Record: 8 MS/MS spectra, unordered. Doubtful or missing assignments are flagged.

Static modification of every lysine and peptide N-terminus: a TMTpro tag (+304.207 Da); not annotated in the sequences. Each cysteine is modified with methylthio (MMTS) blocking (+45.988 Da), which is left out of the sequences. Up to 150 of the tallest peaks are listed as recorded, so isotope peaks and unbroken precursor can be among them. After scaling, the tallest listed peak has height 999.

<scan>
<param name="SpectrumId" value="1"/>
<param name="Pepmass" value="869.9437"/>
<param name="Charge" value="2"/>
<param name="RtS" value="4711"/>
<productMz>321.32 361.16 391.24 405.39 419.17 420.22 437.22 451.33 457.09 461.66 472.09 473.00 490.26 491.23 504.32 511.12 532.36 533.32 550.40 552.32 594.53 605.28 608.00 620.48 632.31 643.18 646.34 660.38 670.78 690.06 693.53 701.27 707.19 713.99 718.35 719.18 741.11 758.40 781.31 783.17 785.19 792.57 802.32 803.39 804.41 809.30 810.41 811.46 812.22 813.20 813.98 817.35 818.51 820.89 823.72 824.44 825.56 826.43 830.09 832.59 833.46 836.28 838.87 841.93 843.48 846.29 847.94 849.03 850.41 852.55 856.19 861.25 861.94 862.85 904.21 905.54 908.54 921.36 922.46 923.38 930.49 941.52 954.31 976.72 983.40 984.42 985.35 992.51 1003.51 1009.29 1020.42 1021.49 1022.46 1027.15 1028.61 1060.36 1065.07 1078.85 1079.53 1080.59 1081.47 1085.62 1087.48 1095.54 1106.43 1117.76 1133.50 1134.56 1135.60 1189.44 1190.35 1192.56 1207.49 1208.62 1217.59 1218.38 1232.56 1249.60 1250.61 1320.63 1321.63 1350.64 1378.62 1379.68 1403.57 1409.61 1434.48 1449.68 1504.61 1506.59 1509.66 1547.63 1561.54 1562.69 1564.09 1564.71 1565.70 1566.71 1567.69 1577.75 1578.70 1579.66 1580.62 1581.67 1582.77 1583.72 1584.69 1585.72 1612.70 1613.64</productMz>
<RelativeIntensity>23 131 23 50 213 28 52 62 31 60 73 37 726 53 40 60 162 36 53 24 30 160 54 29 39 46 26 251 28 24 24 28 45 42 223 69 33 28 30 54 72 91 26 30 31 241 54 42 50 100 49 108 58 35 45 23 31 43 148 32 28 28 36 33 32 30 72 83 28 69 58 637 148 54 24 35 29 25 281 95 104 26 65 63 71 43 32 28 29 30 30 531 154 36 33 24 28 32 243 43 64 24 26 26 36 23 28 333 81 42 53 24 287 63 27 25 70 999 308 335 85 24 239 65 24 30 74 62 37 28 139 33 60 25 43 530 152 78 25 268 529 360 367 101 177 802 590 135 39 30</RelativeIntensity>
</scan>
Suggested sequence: NLQCLVIDEADR (secure)
Calculated mass: 1737.8714 Da; Share of listed intensity explained: 52%; Source protein: ATP-dependent RNA helicase DDX18 (DDX18, Q9NVP1); Organism: Homo sapiens
Annotation: b8 1249.60 | y4 490.26 | precursor-H2O++ 861.25 | b6 1021.49 | b11 1564.71 | y11 1320.63 | b7 1134.56 | b8 13C 1250.61 | y10 1207.49 | b5 922.46 | b3 660.38 | y9 1079.53 | b4 809.30 | b9 1378.62 | y6 718.35 | b1 419.17 | b2 532.36 | y5 605.28 | b6 13C 1022.46 | b11 13C 1565.70 | y3 361.16 | y7 817.35 | y8 930.49 | b5 13C 923.38 | y11 13C 1321.63 | b7 13C 1135.60 | b8-NH3 1232.56 | y6 13C 719.18 | b9 13C 1379.68 | y10 13C 1208.62 | b10 1449.68 | y7 13C 818.51 | b4 13C 810.41 | y4 13C 491.23 | y9 13C 1080.59 | a2 504.32 | a3 632.31 | b2 13C 533.32 | b6-H2O 1003.51 | b1 13C 420.22 | y6-NH3 701.27 | a1 391.24

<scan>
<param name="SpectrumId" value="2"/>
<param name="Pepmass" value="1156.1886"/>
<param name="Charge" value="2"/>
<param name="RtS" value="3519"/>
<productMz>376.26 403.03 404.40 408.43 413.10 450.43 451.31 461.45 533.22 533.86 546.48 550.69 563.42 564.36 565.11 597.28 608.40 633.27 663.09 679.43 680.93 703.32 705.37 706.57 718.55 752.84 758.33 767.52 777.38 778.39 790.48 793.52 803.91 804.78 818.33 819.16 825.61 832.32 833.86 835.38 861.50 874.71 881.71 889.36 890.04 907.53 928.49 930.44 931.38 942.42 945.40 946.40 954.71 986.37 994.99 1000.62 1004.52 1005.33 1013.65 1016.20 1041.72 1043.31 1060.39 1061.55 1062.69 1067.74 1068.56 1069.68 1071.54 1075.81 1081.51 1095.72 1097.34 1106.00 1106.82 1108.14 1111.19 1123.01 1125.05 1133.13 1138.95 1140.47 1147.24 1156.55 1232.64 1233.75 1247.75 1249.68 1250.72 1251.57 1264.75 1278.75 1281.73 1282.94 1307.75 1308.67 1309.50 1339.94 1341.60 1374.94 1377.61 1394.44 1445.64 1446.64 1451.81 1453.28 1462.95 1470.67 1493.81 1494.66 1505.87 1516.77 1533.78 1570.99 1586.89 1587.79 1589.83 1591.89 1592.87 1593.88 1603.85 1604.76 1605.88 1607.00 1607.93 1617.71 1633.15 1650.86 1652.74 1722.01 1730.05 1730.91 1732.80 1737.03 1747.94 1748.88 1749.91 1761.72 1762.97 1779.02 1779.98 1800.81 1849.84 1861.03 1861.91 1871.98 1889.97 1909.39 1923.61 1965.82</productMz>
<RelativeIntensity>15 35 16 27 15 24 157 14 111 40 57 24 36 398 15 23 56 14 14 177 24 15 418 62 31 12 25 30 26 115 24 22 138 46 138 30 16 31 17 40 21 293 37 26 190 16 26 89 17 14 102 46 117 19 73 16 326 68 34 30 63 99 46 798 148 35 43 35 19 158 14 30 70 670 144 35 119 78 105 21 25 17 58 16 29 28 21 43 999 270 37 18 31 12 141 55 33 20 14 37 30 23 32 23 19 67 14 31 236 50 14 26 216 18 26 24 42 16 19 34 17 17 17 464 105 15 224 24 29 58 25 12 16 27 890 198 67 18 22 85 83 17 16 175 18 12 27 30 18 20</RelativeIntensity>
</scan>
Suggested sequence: VEGDLKGPEVDIK (uncertain) or VEGDLKGPEVDLK (uncertain)
Leucine and isoleucine cannot be told apart here.
Annotation under the best match: b6 1250.72 | b11 1747.94 | y7 1061.55 | y9 1607.00 | b4 705.37 | y2 564.36 | y6 1004.52 | b11++ 874.71 | b6 13C 1251.57 | y8 1493.81 | b9 1533.78 | b11 13C 1748.88 | y11++ 890.04 | y3 679.43 | b12 1861.03 | y1 451.31 | y7 13C 1062.69 | b7 1307.75 | y9++ 803.91 | b5 818.33 | y12++ 954.71 | y4 778.39 | b2 533.22 | y9 13C 1607.93 | y11 1779.02 | y11 13C 1779.98 | y6 13C 1005.33 | y10 1722.01 | precursor-H2O++ 1147.24 | b7 13C 1308.67 | y8 13C 1494.66 | b5 13C 819.16 | b6-H2O 1232.64 | y12-H2O 1889.97 | b9-NH3 1516.77 | b11-H2O 1730.05 | a5 790.48 | y10++ 861.50 | b12 13C 1861.91 | y5 907.53

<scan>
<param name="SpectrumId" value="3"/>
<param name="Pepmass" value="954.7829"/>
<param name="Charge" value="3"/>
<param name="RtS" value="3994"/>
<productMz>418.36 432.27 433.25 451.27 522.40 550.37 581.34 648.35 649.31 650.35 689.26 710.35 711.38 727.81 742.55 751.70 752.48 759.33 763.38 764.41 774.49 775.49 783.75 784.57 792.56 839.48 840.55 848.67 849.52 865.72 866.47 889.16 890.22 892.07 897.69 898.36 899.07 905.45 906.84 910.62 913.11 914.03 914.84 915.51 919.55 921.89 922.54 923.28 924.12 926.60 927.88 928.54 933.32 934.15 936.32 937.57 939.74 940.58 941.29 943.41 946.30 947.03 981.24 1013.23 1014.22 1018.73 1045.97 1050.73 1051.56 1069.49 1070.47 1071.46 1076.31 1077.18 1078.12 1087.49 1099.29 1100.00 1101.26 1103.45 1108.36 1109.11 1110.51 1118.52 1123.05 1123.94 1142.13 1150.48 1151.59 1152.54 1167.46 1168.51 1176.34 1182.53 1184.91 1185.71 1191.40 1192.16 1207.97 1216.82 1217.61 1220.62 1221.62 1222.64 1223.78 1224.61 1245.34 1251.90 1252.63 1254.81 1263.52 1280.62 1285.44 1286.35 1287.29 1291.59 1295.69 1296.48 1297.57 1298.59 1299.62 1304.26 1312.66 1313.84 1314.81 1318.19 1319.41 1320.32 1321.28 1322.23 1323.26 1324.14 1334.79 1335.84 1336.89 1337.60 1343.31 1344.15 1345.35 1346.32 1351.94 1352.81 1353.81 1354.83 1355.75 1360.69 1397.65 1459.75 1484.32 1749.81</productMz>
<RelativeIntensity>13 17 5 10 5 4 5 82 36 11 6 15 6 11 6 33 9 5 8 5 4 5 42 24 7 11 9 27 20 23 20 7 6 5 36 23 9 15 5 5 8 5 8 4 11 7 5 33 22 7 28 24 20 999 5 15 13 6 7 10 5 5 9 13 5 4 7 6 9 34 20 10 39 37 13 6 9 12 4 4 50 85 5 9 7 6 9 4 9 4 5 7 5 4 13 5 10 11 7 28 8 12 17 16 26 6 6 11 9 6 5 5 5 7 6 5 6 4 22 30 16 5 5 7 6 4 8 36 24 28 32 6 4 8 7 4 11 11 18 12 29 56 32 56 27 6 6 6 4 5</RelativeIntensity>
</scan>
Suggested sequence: LYEEDDLDRLEQM[+15.9949]EDSEGTVR (probable)
Calculated mass: 2861.3198 Da; Share of listed intensity explained: 10%; Source protein: Liprin-beta-1 (PPFIBP1, Q86W92); Organism: Homo sapiens
Annotation: y6 648.35 | b15++ 1108.36 | y15++ 897.69 | y6 13C 649.31 | b6 1069.49 | b11++ 848.67 | b8 1297.57 | b6 13C 1070.47

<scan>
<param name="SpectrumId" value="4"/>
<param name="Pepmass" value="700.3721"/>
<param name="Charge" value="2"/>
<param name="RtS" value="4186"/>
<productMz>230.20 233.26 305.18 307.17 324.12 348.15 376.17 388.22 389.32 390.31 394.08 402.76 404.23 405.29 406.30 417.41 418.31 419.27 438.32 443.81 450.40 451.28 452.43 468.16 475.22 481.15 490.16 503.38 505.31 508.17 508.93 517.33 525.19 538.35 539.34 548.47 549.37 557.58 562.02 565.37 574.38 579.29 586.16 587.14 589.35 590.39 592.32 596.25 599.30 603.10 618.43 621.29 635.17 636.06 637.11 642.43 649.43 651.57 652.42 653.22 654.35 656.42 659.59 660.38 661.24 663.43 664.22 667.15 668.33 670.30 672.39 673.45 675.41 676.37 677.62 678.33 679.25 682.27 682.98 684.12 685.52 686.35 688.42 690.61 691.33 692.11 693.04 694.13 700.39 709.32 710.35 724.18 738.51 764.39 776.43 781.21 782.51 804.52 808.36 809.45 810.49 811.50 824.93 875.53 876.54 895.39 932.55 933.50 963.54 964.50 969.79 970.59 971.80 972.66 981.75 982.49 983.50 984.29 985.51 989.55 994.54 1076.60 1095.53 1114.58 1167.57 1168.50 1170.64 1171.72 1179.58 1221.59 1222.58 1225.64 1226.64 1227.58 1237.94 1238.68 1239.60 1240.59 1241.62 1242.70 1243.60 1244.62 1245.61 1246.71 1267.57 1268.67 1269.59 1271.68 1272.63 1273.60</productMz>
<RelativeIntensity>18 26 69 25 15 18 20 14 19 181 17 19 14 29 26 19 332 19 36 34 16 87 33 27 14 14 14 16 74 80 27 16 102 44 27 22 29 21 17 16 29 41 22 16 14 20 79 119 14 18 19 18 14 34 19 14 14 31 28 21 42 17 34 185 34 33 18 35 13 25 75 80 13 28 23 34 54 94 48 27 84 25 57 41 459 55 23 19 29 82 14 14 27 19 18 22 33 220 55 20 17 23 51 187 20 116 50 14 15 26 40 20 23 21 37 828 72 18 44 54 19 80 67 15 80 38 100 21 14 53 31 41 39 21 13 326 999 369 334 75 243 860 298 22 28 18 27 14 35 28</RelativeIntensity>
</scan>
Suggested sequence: ISSVLAGGSCR (secure)
Calculated mass: 1398.7284 Da; Share of listed intensity explained: 34%
Annotation: y10 982.49 | precursor-H2O++ 691.33 | b1 418.31 | b5 804.52 | b6 875.53 | a1 390.31 | y6 596.25 | y9 895.39 | y5 525.19 | y7 709.32 | y5-NH3 508.17 | b9 1076.60 | b4-H2O 673.45 | b3 592.32 | b2 505.31 | y10 13C 983.50 | y8 808.36 | b8 989.55 | b7 932.55 | b10 1225.64 | b10 13C 1226.64 | a4 663.43 | b3-H2O 574.38 | y4 468.16 | y10-H2O 964.50 | y8 13C 809.45 | b6 13C 876.54 | b1 13C 419.27 | y7 13C 710.35 | b7 13C 933.50

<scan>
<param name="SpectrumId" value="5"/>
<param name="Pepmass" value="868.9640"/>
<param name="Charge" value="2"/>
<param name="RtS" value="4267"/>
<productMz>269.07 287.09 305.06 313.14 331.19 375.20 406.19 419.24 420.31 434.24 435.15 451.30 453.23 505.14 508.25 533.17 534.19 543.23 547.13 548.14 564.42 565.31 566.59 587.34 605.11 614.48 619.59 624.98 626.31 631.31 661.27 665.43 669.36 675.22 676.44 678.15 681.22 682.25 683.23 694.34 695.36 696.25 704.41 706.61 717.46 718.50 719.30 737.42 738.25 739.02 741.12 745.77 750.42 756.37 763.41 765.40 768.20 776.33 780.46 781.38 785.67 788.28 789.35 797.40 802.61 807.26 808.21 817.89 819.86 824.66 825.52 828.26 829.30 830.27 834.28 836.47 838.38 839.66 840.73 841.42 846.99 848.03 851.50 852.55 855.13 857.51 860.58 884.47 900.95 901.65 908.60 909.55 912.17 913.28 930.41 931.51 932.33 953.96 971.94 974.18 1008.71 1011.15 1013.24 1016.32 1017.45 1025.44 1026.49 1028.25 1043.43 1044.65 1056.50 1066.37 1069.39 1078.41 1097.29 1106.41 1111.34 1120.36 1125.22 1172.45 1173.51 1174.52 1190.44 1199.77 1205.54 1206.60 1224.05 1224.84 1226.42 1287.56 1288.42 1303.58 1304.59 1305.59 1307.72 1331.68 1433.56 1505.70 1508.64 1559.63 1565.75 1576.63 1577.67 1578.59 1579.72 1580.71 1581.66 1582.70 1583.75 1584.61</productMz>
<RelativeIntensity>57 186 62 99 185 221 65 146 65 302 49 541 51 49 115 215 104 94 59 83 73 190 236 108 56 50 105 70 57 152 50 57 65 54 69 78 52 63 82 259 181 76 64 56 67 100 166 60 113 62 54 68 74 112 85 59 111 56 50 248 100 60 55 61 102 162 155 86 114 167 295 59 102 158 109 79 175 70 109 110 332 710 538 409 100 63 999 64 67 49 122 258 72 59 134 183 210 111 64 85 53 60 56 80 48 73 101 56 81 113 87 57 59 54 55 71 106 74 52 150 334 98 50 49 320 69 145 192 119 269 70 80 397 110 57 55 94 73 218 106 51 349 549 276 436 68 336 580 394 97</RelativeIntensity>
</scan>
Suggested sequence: EVCFTIENK (probable)
Calculated mass: 1735.9134 Da; Share of listed intensity explained: 12%; Source protein: Staphylococcal nuclease domain-containing protein 1 (SND1, Q7KZF4); Organism: Homo sapiens
Annotation: y1 451.30 | b1 434.24 | y3 694.34 | b2 533.17 | y2 565.31 | b7 1172.45 | b5 930.41 | y5 908.60 | b4 829.30 | b6 1043.43 | y8 1303.58 | b6-H2O 1025.44 | y3-H2O 676.44 | a1 406.19 | b3 682.25 | b1 13C 435.15

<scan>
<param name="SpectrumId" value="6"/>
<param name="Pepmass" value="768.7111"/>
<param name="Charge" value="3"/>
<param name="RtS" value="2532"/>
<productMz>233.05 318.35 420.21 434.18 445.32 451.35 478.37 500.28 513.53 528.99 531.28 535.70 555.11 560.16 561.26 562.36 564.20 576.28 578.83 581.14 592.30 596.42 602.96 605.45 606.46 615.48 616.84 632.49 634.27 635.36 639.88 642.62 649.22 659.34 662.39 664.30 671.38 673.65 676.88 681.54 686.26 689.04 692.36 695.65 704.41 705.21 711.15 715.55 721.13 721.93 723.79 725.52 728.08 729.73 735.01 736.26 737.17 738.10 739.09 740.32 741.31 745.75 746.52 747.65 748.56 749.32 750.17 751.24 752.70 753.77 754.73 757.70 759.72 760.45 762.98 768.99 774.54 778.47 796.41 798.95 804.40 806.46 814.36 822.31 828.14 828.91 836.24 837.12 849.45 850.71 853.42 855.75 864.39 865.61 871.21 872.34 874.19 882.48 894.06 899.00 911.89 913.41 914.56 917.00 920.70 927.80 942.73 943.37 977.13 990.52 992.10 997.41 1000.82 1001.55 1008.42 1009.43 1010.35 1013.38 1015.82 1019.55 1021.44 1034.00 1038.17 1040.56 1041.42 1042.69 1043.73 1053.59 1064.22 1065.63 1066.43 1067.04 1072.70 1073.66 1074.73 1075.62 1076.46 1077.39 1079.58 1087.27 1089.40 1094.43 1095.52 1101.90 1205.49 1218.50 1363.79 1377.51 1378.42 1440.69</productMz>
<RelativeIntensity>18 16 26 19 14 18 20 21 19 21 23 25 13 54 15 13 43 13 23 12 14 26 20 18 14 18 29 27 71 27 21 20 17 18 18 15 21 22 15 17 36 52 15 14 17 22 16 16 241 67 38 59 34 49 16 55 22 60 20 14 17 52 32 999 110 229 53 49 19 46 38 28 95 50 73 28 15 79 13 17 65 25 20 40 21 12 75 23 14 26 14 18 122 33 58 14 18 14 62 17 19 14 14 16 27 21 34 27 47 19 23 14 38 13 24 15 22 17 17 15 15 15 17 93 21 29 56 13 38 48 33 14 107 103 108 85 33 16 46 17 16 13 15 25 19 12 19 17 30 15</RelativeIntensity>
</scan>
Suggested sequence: DVDDDGEEKELM[+15.9949]ER (secure)
Calculated mass: 2303.1084 Da; Share of listed intensity explained: 16%; Source protein: ATP-binding cassette sub-family F member 1 (ABCF1, Q8NE71); Organism: Homo sapiens
Annotation: y9++ 721.13 | b4 749.32 | b5 864.39 | y10++ 778.47 | b3 634.27 | b4 13C 750.17 | b13++ 1065.63 | y4 564.20 | b3 13C 635.36 | b1 420.21 | b9++ 806.46

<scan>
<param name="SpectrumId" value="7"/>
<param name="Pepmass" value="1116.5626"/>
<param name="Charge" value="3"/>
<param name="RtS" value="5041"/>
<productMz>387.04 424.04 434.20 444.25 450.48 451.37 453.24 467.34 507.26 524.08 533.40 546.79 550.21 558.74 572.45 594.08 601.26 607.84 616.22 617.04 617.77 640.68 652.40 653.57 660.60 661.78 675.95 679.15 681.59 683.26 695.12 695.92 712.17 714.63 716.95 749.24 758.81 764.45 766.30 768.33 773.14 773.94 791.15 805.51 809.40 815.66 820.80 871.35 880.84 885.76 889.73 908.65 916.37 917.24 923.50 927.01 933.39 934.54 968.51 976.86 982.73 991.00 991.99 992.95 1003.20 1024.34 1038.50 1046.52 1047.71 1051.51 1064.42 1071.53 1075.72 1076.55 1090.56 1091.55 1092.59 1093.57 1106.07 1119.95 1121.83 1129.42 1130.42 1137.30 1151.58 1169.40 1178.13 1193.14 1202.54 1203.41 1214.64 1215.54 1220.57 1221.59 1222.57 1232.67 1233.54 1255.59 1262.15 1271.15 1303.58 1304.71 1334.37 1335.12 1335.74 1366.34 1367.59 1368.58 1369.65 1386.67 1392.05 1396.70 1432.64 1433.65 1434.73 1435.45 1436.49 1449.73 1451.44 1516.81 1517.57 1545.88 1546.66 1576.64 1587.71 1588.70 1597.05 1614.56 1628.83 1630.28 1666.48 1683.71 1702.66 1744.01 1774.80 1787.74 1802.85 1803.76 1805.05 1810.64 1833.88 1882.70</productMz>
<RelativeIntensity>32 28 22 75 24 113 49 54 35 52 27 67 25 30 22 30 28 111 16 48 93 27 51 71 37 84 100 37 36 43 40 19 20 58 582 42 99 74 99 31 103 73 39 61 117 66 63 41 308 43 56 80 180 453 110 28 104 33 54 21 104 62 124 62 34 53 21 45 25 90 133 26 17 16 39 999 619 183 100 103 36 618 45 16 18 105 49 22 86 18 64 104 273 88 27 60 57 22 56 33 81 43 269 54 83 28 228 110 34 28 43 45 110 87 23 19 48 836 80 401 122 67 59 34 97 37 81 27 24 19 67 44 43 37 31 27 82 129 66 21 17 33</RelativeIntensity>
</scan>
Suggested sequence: AYHEQLSVAEITNACFEPANQMVK (secure)
Calculated mass: 3346.6645 Da; Share of listed intensity explained: 51%
Annotation: y7 1091.55 | y7 13C 1092.59 | b17++ 1129.42 | b10++ 716.95 | y10 1516.81 | b13++ 880.84 | y8 1220.57 | b21++ 1334.37 | y9 1367.59 | b14++ or b5-NH3 916.37 | b16++ 1064.42 | y4 809.40 | y1 451.37 | b10 1432.64 | y9 13C 1368.58 | y5 923.50 | b5 933.39 | b8-NH3 1215.54 | b17-H2O++ 1119.95 | y10++ 758.81 | y11 1587.71 | y8 13C 1221.59 | b10 13C 1433.65 | y8-H2O 1202.54 | y13 1802.85 | b9 1303.58 | b11 1545.88 | b15++ 991.00 | b8 1232.67 | b8 13C 1233.54 | b6 1046.52 | b9 13C 1304.71 | y11 13C 1588.70 | b5 13C 934.54 | b6 13C 1047.71 | b12-H2O 1628.83 | y1-NH3 434.20 | y8-H2O 13C 1203.41

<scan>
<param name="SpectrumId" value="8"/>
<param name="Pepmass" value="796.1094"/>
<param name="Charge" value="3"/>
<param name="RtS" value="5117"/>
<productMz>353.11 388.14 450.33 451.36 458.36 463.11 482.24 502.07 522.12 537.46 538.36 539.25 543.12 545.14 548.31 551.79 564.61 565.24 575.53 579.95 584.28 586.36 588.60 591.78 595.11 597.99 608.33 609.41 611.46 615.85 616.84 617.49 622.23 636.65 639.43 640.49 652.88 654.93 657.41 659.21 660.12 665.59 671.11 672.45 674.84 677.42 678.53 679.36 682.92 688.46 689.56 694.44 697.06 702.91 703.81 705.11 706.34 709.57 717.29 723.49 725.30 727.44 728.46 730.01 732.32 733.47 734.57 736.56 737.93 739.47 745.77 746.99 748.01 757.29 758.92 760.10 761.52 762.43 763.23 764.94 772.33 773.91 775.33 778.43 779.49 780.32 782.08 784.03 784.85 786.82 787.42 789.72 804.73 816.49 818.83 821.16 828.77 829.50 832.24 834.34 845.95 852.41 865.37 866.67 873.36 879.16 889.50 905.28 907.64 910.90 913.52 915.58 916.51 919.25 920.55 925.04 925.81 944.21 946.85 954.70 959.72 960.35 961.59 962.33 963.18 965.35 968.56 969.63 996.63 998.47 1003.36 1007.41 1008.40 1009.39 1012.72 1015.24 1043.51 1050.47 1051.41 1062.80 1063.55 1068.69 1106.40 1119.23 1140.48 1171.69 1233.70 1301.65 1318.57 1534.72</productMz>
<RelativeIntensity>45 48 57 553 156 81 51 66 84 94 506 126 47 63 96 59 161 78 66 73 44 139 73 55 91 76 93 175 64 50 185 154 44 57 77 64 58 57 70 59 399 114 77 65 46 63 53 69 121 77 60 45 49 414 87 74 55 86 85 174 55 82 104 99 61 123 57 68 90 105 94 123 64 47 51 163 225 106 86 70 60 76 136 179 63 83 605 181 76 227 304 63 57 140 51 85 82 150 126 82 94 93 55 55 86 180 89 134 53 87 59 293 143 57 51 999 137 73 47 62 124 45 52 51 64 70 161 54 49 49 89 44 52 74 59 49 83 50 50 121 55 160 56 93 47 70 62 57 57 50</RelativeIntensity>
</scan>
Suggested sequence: IGDILVQQFSEENASK (secure)
Calculated mass: 2385.3037 Da; Share of listed intensity explained: 31%; Source protein: Rho guanine nucleotide exchange factor 28 (ARHGEF28, Q8N1W1); Organism: Homo sapiens
Annotation: b14++ 925.04 | y1 451.36 | y2 538.36 | b10++ 702.91 | b9++ 660.12 | b6 915.58 | y3 609.41 | y4 723.49 | b15++ 968.56 | y7 1068.69 | b6 13C 916.51 | b5 816.49 | b8++ 586.36 | y2 13C 539.25 | b15-H2O++ 959.72 | y8++ 608.33 | y5 852.41 | b13++ 889.50 | b8 1171.69 | y9++ 672.45

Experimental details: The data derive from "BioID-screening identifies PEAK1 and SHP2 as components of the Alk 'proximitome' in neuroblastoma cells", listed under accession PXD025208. The sample comes from Homo sapiens. Conditions of this sample: strain: neuroblastoma cell line expressing inducible ALK-BirA*; material: cells; extract: streptavidin pull-down of biotinylated proteins. The digest was prepared with trypsin. Acquisition: CID on Orbitrap Fusion Lumos. Fragment m/z values are accurate only to about 0.5.